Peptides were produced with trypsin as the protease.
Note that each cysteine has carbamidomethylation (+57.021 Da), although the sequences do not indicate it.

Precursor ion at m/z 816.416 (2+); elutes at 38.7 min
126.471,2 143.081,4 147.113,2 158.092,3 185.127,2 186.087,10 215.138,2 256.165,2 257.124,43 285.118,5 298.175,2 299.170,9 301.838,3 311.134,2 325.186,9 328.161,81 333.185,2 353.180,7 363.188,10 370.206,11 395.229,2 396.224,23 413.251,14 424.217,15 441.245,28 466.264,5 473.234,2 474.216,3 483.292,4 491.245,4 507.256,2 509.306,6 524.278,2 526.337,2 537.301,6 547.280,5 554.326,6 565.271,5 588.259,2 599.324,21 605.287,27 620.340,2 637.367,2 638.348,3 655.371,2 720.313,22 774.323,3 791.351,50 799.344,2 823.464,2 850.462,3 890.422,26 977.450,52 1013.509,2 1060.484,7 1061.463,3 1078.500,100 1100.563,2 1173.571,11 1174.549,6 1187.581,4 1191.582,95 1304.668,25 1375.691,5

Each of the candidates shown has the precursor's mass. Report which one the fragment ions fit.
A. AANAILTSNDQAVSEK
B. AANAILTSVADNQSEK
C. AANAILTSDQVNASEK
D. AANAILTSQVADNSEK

Answer: B, AANAILTSVADNQSEK. b and y ions matched to peaks: 14 for A, 18 for B, 14 for C and 14 for D.

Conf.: high
Identified fragments:
- 147.113: y1
- 363.188: y3
- 491.245: y4
- 605.287: y5
- 720.313: y6
- 791.351: y7
- 890.422: y8
- 977.450: y9
- 1078.500: y10
- 1191.582: y11
- 1304.668: y12
- 1375.691: y13
- 143.081: b2
- 257.124: b3
- 328.161: b4
- 441.245: b5
- 554.326: b6
- 655.371: b7
- 473.234: y4-H2O
- 474.216: y4-NH3
- 588.259: y5-NH3
- 774.323: y7-NH3
- 1060.484: y10-H2O
- 1061.463: y10-NH3
- 1173.571: y11-H2O
- 1174.549: y11-NH3
- 311.134: b4-NH3
- 424.217: b5-NH3
- 537.301: b6-NH3
- 637.367: b7-H2O
- 638.348: b7-NH3
- 823.464: b9-H2O
- 413.251: a5
- 526.337: a6
- 158.092: AN-CO internal
- 185.127: AI internal
- 186.087: AN internal
- 215.138: LT internal
- 299.170: NAI internal
- 370.206: ANAI internal